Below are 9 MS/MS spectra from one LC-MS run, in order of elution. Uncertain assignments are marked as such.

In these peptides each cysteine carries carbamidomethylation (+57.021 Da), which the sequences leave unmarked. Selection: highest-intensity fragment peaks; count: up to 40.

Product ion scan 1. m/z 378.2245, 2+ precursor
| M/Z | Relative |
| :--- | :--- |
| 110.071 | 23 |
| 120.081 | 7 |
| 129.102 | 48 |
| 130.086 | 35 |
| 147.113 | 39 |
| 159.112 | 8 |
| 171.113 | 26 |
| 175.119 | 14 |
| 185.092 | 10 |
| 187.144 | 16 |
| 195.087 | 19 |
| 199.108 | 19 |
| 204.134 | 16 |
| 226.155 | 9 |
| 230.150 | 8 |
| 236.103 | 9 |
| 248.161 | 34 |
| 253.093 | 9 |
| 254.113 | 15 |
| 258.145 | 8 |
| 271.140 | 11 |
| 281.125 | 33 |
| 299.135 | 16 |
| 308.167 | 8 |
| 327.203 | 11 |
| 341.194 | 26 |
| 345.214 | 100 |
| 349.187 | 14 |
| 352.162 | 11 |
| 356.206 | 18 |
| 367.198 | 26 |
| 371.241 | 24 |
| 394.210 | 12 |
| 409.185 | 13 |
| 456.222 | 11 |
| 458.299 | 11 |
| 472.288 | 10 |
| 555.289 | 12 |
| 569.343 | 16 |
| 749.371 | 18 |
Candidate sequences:
- VSPTPVR (highly likely)
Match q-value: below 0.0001
Protein match: Putative pre-16S rRNA nuclease (Rv2554c, P9WGV7)
Fragment matches: 159.112 (a2), 175.119 (y1), 367.198 (b4-H2O), 371.241 (y3), 472.288 (y4), 569.343 (y5)

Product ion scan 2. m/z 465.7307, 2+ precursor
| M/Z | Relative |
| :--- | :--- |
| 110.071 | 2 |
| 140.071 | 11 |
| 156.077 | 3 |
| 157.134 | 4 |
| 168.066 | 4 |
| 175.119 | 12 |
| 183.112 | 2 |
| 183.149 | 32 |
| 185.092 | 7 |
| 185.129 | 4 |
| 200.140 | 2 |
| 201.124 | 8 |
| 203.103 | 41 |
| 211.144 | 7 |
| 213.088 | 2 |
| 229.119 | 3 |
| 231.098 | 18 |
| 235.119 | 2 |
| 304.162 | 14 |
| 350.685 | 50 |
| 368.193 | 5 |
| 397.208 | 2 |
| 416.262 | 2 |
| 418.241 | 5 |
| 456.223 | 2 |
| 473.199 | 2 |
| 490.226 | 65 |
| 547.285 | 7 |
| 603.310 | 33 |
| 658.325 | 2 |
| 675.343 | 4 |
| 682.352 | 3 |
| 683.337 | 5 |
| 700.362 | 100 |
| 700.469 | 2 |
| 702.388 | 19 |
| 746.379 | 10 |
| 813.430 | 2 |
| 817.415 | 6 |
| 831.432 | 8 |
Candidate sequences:
- TEPIGEER (almost certain)
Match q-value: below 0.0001
Protein match: Uncharacterized oxidoreductase Rv1144 (Rv1144, P9WGQ7)
Fragment matches: 175.119 (y1), 183.149 (internal-PI-CO), 203.103 (a2), 211.144 (internal-PI), 213.088 (b2-H2O), 231.098 (b2), 304.162 (y2), 350.685 (y6++), 397.208 (internal-EPIG), 473.199 (y4-NH3), 490.226 (y4), 603.310 (y5), 682.352 (y6-H2O), 683.337 (y6-NH3), 700.362 (y6)
Probable second peptide in the scan: LAAQEGVSR/2 at m/z 465.75, with 185.129 (b2), 418.241 (y4), 547.285 (y5), 675.343 (y6), 746.379 (y7), 817.415 (y8)

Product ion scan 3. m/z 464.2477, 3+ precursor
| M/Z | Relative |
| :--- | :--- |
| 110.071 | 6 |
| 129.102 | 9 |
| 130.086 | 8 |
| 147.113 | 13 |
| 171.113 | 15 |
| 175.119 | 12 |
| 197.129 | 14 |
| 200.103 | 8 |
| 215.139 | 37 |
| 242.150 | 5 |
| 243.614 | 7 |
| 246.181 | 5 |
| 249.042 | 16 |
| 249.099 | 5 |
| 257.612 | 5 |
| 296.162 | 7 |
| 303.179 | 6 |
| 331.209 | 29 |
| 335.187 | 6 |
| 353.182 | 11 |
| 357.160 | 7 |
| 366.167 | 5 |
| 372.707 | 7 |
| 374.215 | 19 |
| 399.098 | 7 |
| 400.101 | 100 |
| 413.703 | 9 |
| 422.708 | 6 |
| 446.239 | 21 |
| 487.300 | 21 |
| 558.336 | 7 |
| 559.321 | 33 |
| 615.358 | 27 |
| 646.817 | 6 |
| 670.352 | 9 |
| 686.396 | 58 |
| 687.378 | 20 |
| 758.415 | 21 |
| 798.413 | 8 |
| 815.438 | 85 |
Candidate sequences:
- EHAGHAQLMAVVK (highly likely)
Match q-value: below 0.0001
Protein match: Alanine racemase (alr, P9WQA9)
Fragment matches: 110.071 (Imm-H), 129.102 (y1-H2O), 130.086 (y1-NH3), 147.113 (y1), 246.181 (y2), 249.099 (b2-H2O), 257.612 (b5-H2O++), 357.160 (b7-H2O++), 366.167 (b7++), 413.703 (b8-H2O++), 422.708 (b8++)

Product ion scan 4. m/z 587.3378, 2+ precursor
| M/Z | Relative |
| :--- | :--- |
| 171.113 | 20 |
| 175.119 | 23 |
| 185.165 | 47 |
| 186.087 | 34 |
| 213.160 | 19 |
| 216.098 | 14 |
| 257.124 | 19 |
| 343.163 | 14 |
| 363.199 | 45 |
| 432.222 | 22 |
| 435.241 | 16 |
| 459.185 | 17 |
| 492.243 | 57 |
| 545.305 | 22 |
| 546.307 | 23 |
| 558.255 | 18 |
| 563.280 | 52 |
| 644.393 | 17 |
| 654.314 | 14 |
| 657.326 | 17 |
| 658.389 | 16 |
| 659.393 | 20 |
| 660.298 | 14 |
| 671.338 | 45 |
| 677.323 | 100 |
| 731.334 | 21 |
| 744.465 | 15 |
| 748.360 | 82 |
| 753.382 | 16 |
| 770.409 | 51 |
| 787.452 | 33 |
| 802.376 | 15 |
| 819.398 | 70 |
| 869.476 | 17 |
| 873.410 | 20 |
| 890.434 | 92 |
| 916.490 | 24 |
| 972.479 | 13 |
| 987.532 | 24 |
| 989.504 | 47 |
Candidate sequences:
- VAAAGAIVGAVM[Oxidation]K (about even)
Fragment matches: 171.113 (b2), 787.452 (y8-NH3)
Probable second peptide in the scan: ANAEQILGEAR/2 at m/z 586.31, with 175.119 (y1), 186.087 (b2), 257.124 (b3), 432.222 (y4), 545.305 (y5), 658.389 (y6)

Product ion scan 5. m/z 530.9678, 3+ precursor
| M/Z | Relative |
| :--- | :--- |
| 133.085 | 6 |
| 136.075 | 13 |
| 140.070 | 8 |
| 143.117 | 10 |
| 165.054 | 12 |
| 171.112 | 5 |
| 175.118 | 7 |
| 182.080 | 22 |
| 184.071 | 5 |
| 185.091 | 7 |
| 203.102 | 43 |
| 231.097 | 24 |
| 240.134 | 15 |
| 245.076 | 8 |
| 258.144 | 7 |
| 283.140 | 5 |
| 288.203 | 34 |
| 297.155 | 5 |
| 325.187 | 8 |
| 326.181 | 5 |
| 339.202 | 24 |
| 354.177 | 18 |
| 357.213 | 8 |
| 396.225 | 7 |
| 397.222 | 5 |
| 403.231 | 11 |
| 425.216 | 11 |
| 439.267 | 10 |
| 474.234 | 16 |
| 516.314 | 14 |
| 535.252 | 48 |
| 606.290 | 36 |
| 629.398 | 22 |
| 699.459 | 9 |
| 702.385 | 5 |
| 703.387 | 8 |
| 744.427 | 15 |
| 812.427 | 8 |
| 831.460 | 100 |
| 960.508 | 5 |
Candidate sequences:
- IAPVVTPTPLQPSDR (about even)
Fragment matches: 175.118 (y1), 474.234 (y4), 812.427 (y7)
Probable second peptide in the scan: TESDLLDIR/2 at m/z 531.28, with 231.097 (b2), 288.203 (y2), 403.231 (y3), 516.314 (y4), 629.398 (y5), 744.427 (y6), 831.460 (y7)

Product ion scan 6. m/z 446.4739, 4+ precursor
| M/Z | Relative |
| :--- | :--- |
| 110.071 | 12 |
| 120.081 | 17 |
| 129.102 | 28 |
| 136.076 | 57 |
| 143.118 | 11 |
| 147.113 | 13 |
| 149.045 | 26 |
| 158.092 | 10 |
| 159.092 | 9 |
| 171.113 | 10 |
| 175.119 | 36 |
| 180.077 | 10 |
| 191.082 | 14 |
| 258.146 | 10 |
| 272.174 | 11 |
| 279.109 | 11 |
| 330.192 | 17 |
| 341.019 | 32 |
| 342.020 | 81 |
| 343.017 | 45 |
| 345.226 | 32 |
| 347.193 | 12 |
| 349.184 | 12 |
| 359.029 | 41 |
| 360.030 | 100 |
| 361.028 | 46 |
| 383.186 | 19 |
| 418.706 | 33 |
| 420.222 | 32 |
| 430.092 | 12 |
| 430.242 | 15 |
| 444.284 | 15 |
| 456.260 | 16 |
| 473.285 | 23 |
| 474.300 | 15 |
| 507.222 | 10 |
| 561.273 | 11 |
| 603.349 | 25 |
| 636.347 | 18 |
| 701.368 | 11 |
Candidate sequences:
- ALRDGHDAVADEIASSR (highly likely)
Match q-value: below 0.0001
Protein match: 5-methyltetrahydropteroyltriglutamate--homocysteine methyltransferase (metE, P9WK07)
Fragment matches: 110.071 (Imm-H), 158.092 (y1-NH3), 175.119 (y1), 349.184 (y3), 383.186 (b7++), 418.706 (b8++), 420.222 (y4), 456.260 (b4), 561.273 (b11++)
Probable second peptide in the scan: KIEIGCYQGLR/3 at m/z 446.24, with 345.226 (y3), 473.285 (y4), 636.347 (y5), 701.368 (b6)

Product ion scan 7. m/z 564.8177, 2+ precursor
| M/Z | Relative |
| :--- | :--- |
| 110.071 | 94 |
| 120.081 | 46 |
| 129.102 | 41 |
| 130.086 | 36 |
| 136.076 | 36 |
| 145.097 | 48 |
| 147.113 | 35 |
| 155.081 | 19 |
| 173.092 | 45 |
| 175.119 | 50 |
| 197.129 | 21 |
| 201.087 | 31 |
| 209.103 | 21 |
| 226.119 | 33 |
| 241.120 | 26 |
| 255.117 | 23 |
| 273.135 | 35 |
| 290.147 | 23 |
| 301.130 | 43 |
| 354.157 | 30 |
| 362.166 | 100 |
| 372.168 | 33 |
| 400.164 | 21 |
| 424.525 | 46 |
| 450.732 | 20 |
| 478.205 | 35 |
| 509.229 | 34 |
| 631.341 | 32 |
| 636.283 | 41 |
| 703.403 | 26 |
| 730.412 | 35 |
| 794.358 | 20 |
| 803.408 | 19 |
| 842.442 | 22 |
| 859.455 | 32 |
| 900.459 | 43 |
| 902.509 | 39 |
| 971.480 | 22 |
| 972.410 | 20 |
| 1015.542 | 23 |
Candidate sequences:
- LGVEVLLDDR (almost certain)
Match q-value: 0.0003
Protein match: Proline--tRNA ligase (proS, P9WFT9)
Fragment matches: 175.119 (y1), 290.147 (y2), 631.341 (y5), 730.412 (y6), 859.455 (y7), 1015.542 (y9)
Probable second peptide in the scan: HYAHVDAPGHADYIK/3 at m/z 565.27, with 147.113 (y1), 301.130 (b2), 372.168 (b3), 509.229 (b4), 794.358 (b7), 803.408 (y7), 900.459 (y8)

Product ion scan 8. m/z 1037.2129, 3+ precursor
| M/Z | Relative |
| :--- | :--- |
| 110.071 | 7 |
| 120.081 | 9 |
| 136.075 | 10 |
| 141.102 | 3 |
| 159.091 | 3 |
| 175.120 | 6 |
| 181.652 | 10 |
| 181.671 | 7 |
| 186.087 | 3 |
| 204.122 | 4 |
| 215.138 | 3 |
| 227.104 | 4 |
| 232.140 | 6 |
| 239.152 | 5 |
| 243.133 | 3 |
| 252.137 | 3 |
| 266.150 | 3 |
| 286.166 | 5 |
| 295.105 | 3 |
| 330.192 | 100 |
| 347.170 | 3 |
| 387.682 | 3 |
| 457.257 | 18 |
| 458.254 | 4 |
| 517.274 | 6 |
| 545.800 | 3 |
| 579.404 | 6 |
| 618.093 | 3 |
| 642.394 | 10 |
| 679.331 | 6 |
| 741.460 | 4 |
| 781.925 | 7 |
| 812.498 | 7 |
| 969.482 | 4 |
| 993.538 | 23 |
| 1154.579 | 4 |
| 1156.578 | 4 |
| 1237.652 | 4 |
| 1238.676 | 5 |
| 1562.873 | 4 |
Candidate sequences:
- VRPLLPSDDPFYFPPAGYQHAVPGTVLR (highly likely)
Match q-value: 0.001
Protein match: Probable inactive lipase Rv1592c (Rv1592c, P9WK89)
Fragment matches: 110.071 (Imm-H), 120.081 (b2-NH3++), 136.075 (Imm-Y), 175.120 (y1), 239.152 (b2-NH3), 266.150 (internal-PPA), 545.800 (b10++), 579.404 (b5), 642.394 (y6), 741.460 (y7), 781.925 (y15++), 812.498 (y8), 993.538 (b9), 1237.652 (b11), 1562.873 (y15)

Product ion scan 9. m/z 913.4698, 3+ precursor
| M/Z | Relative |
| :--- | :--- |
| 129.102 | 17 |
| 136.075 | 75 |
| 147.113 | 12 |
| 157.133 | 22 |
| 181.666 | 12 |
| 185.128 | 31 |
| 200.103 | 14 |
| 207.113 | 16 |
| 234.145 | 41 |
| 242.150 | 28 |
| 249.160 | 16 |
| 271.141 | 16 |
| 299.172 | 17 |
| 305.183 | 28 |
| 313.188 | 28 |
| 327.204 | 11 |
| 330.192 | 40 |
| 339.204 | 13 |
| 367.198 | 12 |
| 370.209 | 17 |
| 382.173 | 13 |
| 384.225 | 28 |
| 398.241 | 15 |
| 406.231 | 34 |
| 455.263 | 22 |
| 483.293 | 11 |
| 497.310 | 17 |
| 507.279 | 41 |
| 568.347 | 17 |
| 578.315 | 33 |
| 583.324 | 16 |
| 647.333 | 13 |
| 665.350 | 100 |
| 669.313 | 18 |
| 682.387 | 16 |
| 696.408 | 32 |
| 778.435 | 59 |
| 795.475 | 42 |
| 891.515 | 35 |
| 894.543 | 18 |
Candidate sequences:
- LALQAAGAVVAYLDDDNM[Oxidation]LLSATTASK (almost certain)
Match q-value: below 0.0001
Protein match: Polyribonucleotide nucleotidyltransferase (pnp, P9WI57)
Fragment matches: 129.102 (y1-H2O), 136.075 (Imm-Y), 147.113 (y1), 157.133 (a2), 185.128 (b2), 200.103 (internal-QA), 234.145 (y2), 242.150 (internal-LQ), 271.141 (internal-QAA), 299.172 (internal-AGAV), 305.183 (y3), 313.188 (internal-ALQ), 327.204 (internal-GAVV), 384.225 (internal-ALQA), 406.231 (y4), 497.310 (b5), 507.279 (y5), 568.347 (b6), 578.315 (y6), 647.333 (y7-H2O), 665.350 (y7), 696.408 (b8), 778.435 (y8), 795.475 (b9), 891.515 (y9), 894.543 (b10)

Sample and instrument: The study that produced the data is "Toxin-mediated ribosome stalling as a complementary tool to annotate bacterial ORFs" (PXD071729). In terms of species, the sample is from Mycobacterium tuberculosis H37Rv. Protease for the digest: trypsin. Mass spectrometer: Orbitrap Eclipse.